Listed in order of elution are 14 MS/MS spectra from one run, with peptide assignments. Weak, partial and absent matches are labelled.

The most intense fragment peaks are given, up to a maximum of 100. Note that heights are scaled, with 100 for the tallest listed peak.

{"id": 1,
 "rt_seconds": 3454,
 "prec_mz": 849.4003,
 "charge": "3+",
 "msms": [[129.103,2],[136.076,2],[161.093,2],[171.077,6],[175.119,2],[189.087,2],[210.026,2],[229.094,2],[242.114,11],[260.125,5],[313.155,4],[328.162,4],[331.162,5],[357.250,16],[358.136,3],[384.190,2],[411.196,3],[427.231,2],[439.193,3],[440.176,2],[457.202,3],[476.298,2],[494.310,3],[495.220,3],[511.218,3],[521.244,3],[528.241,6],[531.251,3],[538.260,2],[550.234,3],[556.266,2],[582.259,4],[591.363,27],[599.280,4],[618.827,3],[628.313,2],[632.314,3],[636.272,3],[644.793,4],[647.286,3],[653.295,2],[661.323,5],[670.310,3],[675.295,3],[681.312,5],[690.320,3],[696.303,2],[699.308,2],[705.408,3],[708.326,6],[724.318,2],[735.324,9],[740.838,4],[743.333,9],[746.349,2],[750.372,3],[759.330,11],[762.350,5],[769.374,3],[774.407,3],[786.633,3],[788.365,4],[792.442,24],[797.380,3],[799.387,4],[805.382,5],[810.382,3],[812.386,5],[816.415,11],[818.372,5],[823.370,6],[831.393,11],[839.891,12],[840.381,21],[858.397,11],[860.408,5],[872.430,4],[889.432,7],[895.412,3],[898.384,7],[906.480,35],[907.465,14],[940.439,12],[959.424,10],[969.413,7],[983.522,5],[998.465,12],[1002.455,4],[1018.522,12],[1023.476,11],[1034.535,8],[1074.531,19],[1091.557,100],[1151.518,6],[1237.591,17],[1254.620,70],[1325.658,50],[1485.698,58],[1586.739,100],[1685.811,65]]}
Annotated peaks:
y1-H2O+: 129.103
Imm-Y: 136.076
a2+: 161.093
b2-H2O+: 171.077
b2+: 189.087
int NN: 229.094
b3-H2O+: 242.114
b3+: 260.125
b4-H2O+: 313.155
int NNV: 328.162
b4+: 331.162
y3+: 357.250
int ENN: 358.136
b5-H2O+: 384.190
int NNVV: 427.231
int ENNV: 457.202
y4-H2O+: 476.298
y4+: 494.310
y5+: 591.363
y6+: 705.408
b8+: 759.330
y7+: 792.442
b9-H2O+: 840.381
b9+: 858.397
y8+: 906.480
b10-NH3+: 940.439
y18-NH3++: 998.465
y9+: 1034.535
y10-NH3+: 1074.531
y10+: 1091.557
y11-NH3+: 1237.591
y11+: 1254.620
y12+: 1325.658
y13+: 1485.698
y14+: 1586.739
y15+: 1685.811
Best match: TSAAAENNVVTC[Carbamidomethyl]AYGQNSNPHPLK with an M+3 precursor, probability 85% or other, probability 15%
Modified residues: carbamidomethylation on C12 | From protein: SAG-related sequence SRS15C (TGRH88_006880, A0A7J6KD60)

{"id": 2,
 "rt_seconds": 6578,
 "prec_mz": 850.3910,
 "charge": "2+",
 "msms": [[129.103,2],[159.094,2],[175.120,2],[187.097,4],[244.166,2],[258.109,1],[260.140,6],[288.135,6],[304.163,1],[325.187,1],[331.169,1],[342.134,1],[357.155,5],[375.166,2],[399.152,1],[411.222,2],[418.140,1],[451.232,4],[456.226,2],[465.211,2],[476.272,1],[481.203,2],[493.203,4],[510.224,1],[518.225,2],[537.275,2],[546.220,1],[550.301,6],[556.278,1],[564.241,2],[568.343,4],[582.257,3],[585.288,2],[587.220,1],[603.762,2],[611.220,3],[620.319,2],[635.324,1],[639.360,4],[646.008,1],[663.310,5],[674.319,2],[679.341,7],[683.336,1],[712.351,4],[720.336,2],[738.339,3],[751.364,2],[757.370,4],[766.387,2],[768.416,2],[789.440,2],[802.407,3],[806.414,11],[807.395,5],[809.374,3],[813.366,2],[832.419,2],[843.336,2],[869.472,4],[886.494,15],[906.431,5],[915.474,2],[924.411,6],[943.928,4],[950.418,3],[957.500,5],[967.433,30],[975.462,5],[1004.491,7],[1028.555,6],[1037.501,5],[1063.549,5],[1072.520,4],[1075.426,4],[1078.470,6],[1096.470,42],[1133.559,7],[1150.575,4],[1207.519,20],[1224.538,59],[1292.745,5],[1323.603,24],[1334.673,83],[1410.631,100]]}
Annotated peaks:
Imm-W: 159.094
y1+: 175.120
int QE: 258.109
a2+: 260.140
b2+: 288.135
y2+: 304.163
b3-H2O+: 357.155
b3+: 375.166
int QEC[Carbamidomethyl]: 418.140
y3+: 451.232
b4-H2O+: 456.226
y4+: 550.301
y9-H2O++: 603.762
y5+: 679.341
y6+: 807.395
y7-NH3+: 950.418
y7+: 967.433
y8-H2O+: 1078.470
y8+: 1096.470
y9-NH3+: 1207.519
y9+: 1224.538
y10+: 1323.603
y11+: 1410.631
Best match: TWSVQEC[Carbamidomethyl]QEVFER with an M+2 precursor, probability 99%
Modified residues: carbamidomethylation on C7 | From protein: ThiF family protein (BN1205_095620, A0A125YS80)

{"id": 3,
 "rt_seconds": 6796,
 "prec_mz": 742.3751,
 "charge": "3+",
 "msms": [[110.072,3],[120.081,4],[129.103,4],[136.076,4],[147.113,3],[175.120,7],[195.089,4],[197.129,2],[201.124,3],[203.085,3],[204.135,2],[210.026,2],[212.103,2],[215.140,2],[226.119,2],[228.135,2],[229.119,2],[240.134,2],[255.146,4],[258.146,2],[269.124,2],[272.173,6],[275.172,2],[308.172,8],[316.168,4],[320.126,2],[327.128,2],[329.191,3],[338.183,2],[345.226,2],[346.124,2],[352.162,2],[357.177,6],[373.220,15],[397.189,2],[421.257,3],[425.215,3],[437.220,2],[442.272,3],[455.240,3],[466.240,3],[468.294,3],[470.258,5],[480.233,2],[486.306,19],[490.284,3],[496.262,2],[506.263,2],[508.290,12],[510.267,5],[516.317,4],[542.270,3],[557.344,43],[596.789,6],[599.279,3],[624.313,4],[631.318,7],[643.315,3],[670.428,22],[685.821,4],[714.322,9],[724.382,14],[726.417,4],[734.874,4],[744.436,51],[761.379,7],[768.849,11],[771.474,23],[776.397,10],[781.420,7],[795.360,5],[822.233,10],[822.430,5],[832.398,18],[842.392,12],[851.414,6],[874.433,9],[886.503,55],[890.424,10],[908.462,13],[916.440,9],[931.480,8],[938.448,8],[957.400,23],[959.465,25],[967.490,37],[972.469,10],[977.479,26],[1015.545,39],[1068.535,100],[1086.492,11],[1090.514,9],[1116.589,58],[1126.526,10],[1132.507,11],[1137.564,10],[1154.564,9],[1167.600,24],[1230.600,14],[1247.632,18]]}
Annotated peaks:
Imm-H: 110.072
y1+: 175.120
b2+: 195.089
int TL-H2O: 197.129
int LS: 201.124
int PN: 212.103
int TL: 215.140
y2-NH3+: 255.146
int PNG: 269.124
y2+: 272.173
b3+: 308.172
int TED: 346.124
y3+: 373.220
b4+: 421.257
b10-NH3++: 437.220
y4-H2O+: 468.294
y4+: 486.306
b5-H2O+: 490.284
b5+: 508.290
y5+: 557.344
y11++: 624.313
y6+: 670.428
b16-H2O++: 768.849
y7+: 771.474
y8+: 886.503
b11-H2O+: 959.465
b11+: 977.479
y9+: 1015.545
b12-H2O+: 1090.514
y10+: 1116.589
y11-NH3+: 1230.600
y11+: 1247.632
Best match: GHLLSPNGGGSMTEDTLAITPR with an M+1 precursor, probability 99%
Modified residues: none | From protein: AP-1 complex subunit gamma (BN1205_098730, B6K954)

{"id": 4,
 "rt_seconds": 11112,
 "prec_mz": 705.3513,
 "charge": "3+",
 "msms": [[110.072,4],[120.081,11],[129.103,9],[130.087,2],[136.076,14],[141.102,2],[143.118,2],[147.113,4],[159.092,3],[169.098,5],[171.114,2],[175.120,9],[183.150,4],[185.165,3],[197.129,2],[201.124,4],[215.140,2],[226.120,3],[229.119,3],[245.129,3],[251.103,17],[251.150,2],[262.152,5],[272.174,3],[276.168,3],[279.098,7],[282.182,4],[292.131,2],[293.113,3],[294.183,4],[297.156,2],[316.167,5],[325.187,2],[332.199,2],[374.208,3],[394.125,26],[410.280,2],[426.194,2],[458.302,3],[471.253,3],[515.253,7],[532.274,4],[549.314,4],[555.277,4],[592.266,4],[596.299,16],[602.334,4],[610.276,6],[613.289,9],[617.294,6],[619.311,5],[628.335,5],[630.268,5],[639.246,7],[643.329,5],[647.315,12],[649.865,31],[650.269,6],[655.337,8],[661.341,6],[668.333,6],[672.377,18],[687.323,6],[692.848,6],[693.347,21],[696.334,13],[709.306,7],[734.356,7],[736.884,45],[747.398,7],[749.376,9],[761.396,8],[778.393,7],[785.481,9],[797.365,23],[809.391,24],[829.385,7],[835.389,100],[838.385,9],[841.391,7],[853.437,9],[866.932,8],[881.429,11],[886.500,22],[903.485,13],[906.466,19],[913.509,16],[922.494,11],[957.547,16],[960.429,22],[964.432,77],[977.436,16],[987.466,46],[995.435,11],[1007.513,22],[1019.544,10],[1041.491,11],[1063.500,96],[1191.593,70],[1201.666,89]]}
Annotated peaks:
Imm-F: 120.081
Imm-Y: 136.076
y1+: 175.120
a2+: 251.103
b2+: 279.098
int PAI: 282.182
int FPA: 316.167
b3+: 394.125
int PAIK: 410.280
y4-H2O+: 592.266
y9++: 596.299
y4+: 610.276
y12++: 736.884
y6+: 835.389
y7+: 964.432
y8+: 1063.500
y9+: 1191.593
Best match: DYDVFPAIKVEPQQFC[Carbamidomethyl]R with an M+2 precursor, probability 99%
Modified residues: carbamidomethylation on C16 | From protein: SAG-related sequence SRS48K (TGVEG_207010, V4ZFX7)

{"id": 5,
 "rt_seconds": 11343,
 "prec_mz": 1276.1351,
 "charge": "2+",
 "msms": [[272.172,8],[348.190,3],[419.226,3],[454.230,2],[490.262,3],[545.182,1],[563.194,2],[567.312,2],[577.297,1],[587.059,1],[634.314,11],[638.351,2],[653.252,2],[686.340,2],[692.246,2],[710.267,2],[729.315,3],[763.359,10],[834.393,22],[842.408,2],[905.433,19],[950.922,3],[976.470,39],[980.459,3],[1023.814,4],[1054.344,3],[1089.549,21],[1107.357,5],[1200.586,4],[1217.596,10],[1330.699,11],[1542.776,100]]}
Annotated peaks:
y4+: 348.190
y5+: 419.226
int PDLQ: 454.230
y6+: 490.262
int PDLQI: 567.312
y7+: 577.297
y8+: 634.314
int PDLQIA: 638.351
y9+: 763.359
y10+: 834.393
y11+: 905.433
y12+: 976.470
y13+: 1089.549
y14-NH3+: 1200.586
y15+: 1330.699
y17+: 1542.776
Best match: LALSSDGSEFPDLQIAAAEGSAAGGSK with an M+2 precursor, probability 99%
Modified residues: none | From protein: GYF domain-containing protein (BN1205_105560, B9QRA2)

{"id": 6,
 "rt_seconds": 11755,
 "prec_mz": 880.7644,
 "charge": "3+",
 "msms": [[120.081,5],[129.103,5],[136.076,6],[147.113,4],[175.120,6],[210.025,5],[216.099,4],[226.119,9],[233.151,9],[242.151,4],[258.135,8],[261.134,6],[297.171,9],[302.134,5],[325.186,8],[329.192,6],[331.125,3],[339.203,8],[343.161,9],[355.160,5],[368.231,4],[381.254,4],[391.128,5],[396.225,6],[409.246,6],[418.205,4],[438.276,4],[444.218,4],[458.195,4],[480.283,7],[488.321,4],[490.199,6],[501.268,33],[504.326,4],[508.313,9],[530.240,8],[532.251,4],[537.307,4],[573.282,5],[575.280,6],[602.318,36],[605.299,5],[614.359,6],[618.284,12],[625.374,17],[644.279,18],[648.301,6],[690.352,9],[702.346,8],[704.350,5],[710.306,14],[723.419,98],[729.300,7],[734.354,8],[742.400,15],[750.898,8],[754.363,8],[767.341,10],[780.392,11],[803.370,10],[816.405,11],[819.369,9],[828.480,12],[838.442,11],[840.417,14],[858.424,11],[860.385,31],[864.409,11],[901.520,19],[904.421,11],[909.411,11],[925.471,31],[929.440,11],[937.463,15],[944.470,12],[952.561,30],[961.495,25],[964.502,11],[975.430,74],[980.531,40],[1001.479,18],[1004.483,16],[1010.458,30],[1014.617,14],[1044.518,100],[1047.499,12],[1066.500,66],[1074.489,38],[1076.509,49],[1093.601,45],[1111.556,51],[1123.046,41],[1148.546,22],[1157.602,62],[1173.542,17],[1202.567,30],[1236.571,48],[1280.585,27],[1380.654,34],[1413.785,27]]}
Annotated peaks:
y1+: 175.120
y3+: 329.192
b6+: 710.306
y7+: 723.419
b7+: 767.341
y8+: 838.442
precursor-CH4SO+++: 858.424
y9+: 925.471
y18++: 964.502
y10+: 1111.556
Best match: DREPPDGGLM[Oxidation]TDLLWSDPSPLPGR with an M+3 precursor, probability 70% or other, probability 30%

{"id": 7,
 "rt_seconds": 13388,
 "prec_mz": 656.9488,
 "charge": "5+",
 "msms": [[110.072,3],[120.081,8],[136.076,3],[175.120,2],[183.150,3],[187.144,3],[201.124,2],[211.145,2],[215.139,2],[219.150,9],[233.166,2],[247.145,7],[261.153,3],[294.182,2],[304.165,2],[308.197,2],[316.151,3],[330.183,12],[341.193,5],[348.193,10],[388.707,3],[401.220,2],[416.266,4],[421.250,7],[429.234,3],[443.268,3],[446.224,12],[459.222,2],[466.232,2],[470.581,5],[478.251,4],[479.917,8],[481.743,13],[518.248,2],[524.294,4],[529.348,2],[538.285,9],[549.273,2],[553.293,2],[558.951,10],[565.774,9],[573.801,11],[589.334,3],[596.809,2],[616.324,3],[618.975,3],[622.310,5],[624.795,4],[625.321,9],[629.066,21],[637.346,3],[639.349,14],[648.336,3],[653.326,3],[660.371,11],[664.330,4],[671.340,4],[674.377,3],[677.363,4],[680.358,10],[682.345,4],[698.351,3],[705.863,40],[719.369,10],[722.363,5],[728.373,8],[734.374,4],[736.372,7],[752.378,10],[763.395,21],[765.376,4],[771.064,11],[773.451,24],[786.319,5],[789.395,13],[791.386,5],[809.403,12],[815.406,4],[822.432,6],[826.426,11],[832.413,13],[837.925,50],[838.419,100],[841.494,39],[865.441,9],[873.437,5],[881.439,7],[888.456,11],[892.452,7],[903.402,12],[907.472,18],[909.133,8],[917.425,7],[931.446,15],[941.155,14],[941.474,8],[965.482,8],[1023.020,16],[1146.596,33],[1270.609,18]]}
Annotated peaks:
Imm-H: 110.072
Imm-F: 120.081
Imm-Y: 136.076
a2+: 219.150
b2+: 247.145
int LPP: 308.197
b3-H2O+: 330.183
y3+: 341.193
b3+: 348.193
b4-H2O+: 443.268
y4+: 478.251
y14+++: 558.951
y5+: 625.321
int PPLPYA: 639.349
y18+++: 682.345
y13++: 789.395
y14++: 837.925
y22+++: 838.419
y15++: 873.437
y17++: 965.482
y18++: 1023.020
y11+: 1270.609
Best match: VFTLPPLPYAHDALAPH[Carbamidomethyl]ISSETLQFHHGK, probability 35% or other, probability 65%

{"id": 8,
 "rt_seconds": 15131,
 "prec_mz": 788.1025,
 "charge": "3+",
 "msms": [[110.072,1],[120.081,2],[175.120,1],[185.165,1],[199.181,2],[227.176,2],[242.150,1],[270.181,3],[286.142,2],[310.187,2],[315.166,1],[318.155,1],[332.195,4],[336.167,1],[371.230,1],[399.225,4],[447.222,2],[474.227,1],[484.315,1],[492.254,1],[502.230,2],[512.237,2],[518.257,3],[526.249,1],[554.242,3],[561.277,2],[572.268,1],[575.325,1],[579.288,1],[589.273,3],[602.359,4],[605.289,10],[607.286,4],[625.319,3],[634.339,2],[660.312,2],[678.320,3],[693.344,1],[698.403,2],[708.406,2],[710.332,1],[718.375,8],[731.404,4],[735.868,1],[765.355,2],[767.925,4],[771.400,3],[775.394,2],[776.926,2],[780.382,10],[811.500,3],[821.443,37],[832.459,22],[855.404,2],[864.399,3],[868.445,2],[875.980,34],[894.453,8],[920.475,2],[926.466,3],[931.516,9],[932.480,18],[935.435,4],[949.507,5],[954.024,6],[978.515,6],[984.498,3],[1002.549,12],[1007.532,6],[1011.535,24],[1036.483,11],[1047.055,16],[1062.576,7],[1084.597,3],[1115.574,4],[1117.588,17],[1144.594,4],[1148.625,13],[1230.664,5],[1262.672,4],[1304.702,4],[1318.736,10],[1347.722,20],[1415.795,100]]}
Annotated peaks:
Imm-H: 110.072
Imm-F: 120.081
int LL-CO: 199.181
int LL: 227.176
int GLA: 242.150
b3+: 270.181
y3-NH3+: 315.166
int PTH-H2O: 318.155
y3+: 332.195
int PTH: 336.167
y4+: 447.222
y5+: 518.257
y6+: 605.289
y14++: 708.406
y7+: 718.375
y15-H2O++: 767.925
y15++: 776.926
y17++: 875.980
y19++: 954.024
y9+: 978.515
b21-NH3++: 1007.532
y20++: 1011.535
y21++: 1047.055
y11+: 1148.625
y13+: 1318.736
y14+: 1415.795
Best match: VGLAN[Deamidated]GVPTHPGLGLFLLSADGQK, probability 90%
Modified residues: deamidation on N5 | From protein: Uncharacterized protein (BN1205_067710, V4ZBH1)

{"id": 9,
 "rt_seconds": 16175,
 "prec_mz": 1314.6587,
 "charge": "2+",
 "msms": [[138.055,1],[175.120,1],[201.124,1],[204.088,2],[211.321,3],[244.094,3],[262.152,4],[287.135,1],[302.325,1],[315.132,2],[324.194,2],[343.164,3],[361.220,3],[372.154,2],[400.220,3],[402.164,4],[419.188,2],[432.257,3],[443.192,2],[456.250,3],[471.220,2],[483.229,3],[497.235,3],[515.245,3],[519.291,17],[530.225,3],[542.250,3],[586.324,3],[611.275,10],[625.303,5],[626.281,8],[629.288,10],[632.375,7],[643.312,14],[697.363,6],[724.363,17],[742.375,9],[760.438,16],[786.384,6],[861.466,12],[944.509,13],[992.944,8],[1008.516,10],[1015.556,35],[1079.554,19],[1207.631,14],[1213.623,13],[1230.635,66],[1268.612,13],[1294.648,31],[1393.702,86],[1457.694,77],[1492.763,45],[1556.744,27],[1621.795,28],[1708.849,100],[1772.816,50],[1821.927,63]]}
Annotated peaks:
y1+: 175.120
b2+: 201.124
y2+: 262.152
int SAQ: 287.135
int AQD: 315.132
int DQV: 343.164
y3+: 361.220
int QDQ: 372.154
b4+: 400.220
int SAQD: 402.164
y4+: 432.257
int AQDQ: 443.192
int QDQV: 471.220
b5-H2O+: 497.235
b5+: 515.245
y5+: 519.291
b6-H2O+: 625.303
b6-NH3+: 626.281
y6+: 632.375
b6+: 643.312
b7-H2O+: 724.363
b7+: 742.375
y7+: 760.438
y9+: 1008.516
y10-CH4SO+: 1015.556
y10+: 1079.554
y12+: 1294.648
y13-CH4SO+: 1393.702
y13+: 1457.694
y16-CH4SO+: 1708.849
y17-CH4SO+: 1821.927
Best match: ISAQDQVLSEVYSQAM[Oxidation]TQLSAVSR with an M+1 precursor, probability 99%
Modified residues: oxidation on M16

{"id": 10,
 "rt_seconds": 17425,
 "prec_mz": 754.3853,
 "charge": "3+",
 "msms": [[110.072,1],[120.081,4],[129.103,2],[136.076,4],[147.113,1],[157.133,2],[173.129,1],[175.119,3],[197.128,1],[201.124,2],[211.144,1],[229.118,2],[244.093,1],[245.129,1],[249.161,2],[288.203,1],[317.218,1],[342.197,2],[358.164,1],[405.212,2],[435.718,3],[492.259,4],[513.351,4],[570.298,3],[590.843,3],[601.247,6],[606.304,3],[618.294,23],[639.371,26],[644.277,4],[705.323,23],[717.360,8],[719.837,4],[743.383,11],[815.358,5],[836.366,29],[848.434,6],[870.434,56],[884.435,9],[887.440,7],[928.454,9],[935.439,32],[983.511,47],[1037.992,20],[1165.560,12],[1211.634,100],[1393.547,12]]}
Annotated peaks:
y1-H2O+: 129.103
y1+: 147.113
b3-H2O++: 175.119
int DL-CO: 201.124
int IP: 211.144
int DL: 229.118
int QD: 244.093
int EDL: 358.164
b8++: 435.718
b9++: 492.259
int PGTTED: 601.247
y5+: 618.294
y6+: 705.323
y7+: 836.366
b8+: 870.434
y8+: 935.439
b9+: 983.511
b11+: 1211.634
Best match: RIPGTTEDLLDIVMSPMQDK with an M+2 precursor, probability 90%
Modified residues: none | From protein: Sec1 family protein (BN1205_018340, B9PI32)

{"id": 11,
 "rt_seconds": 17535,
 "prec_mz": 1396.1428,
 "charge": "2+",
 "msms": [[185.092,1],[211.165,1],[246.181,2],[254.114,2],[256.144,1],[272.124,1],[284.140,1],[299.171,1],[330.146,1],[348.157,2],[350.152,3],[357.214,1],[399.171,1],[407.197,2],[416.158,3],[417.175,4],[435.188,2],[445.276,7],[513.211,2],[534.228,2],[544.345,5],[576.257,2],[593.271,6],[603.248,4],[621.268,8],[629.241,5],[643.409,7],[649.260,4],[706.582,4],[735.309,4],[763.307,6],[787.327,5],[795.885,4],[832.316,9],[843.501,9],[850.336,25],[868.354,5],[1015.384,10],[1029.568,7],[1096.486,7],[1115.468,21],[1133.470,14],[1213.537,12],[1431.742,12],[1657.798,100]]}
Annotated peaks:
b2+: 185.092
y2+: 246.181
b3-H2O+: 254.114
int PW-CO: 256.144
b3+: 272.124
int PW: 284.140
int VAQ: 299.171
int PSY-H2O: 330.146
int PSY: 348.157
int YW: 350.152
y3-NH3+: 357.214
int WND: 416.158
b4-H2O+: 417.175
b4+: 435.188
y4+: 445.276
int WNDP: 513.211
y5+: 544.345
a5+: 593.271
b5+: 621.268
int PETGED: 629.241
y6+: 643.409
b6+: 735.309
int PSYWND: 763.307
b7-H2O+: 832.316
y8+: 843.501
b7+: 850.336
y9+: 1029.568
b9-H2O+: 1115.468
b9+: 1133.470
y15+: 1657.798
Best match: SPSYWNDPWPETGEDWAEVVAQVK with an M+1 precursor, probability 99%
Modified residues: none

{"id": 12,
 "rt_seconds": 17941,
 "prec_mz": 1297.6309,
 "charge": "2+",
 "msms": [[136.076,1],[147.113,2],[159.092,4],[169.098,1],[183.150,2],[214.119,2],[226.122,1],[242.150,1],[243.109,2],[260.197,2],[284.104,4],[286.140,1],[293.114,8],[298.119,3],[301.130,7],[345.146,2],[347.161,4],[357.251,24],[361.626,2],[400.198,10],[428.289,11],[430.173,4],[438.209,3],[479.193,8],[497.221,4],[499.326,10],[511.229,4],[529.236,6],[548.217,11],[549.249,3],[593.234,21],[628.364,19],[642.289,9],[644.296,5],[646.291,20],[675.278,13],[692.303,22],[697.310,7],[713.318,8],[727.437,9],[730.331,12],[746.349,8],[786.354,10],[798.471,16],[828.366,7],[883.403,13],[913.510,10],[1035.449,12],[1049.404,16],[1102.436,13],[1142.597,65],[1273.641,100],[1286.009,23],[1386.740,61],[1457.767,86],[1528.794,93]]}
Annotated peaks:
Imm-Y: 136.076
y1+: 147.113
Imm-W: 159.092
int AP: 169.098
int NV: 214.119
int NQ: 243.109
y2+: 260.197
int DAV: 286.140
b2+: 293.114
int WN: 301.130
y3+: 357.251
int WNV: 400.198
y4+: 428.289
int EWN: 430.173
b3+: 479.193
y5+: 499.326
b4+: 593.234
y6+: 628.364
b5-NH3+: 675.278
b5+: 692.303
y7+: 727.437
y8+: 798.471
y9+: 913.510
y11+: 1142.597
y12+: 1273.641
y13+: 1386.740
y14+: 1457.767
y15+: 1528.794
Best match: YEWNVMNQAALMTQDAVEAAPIK with an M+1 precursor, probability 95%
Modified residues: none

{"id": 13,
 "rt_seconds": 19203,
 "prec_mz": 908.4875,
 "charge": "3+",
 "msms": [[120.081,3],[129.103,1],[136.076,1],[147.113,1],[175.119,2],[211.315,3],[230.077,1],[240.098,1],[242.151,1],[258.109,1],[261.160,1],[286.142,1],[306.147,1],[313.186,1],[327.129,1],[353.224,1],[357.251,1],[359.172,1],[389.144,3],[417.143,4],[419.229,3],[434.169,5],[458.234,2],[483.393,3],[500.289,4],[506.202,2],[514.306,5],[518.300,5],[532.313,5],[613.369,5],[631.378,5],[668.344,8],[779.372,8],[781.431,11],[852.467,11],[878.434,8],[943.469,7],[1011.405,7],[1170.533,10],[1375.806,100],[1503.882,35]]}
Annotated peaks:
Imm-F: 120.081
y1+: 175.119
b2+: 230.077
int EGA-H2O: 240.098
int LQ: 242.151
int EGA: 258.109
int VEG: 286.142
b4-NH3+: 417.143
b4+: 434.169
y5+: 668.344
y6+: 781.431
y7+: 852.467
y12+: 1375.806
Best match: DNFGVLQTDVEGAPSLLLALHQIDR with an M+2 precursor, probability 90%
Modified residues: none | From protein: Uncharacterized protein (BN1205_061560, B9Q763)

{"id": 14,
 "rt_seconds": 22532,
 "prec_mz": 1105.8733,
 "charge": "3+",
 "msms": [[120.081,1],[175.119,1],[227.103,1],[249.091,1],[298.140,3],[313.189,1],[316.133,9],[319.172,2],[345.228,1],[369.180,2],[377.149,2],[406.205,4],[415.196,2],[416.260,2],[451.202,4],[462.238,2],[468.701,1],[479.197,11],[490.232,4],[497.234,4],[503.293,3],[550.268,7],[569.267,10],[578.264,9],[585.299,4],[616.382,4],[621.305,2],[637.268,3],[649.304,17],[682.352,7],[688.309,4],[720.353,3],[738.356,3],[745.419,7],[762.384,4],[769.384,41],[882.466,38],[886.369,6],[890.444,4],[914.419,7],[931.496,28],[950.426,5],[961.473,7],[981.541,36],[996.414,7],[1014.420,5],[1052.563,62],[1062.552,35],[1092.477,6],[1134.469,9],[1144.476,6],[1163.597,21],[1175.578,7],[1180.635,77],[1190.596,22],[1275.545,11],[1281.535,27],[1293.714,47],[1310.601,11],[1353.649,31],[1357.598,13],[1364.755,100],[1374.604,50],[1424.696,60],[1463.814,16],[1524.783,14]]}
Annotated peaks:
Imm-F: 120.081
y1+: 175.119
int AIQ: 313.189
int PAM[Oxidation]: 316.133
y3+: 319.172
y4+: 406.205
int PAM[Oxidation]Y: 479.197
y5+: 569.267
int PAM[Oxidation]YV: 578.264
b5+: 637.268
int PAM[Oxidation]YVA: 649.304
y6+: 682.352
y7+: 769.384
y8+: 882.466
y9+: 981.541
b8-H2O+: 996.414
b8+: 1014.420
y10+: 1052.563
b9-NH3+: 1144.476
y11-NH3+: 1163.597
y11+: 1180.635
b10+: 1275.545
y12+: 1293.714
b11-NH3+: 1357.598
y13+: 1364.755
b11+: 1374.604
y14+: 1463.814
Best match: MTQIM[Dioxidation]FETFNVPAM[Oxidation]YVAIQAVLSLYSSGR, probability 75% or M[Dioxidation]TQIMFETFNVPAM[Oxidation]YVAIQAVLSLYSSGR, probability 15%
The peaks do not settle the modification site.
From protein: Actin (ACT1, P53476)

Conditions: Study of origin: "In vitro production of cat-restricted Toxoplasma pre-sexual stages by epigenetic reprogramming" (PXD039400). The study covers Homo sapiens and Toxoplasma gondii RH. Digestion: trypsin. Analysis was carried out on Q Exactive HF.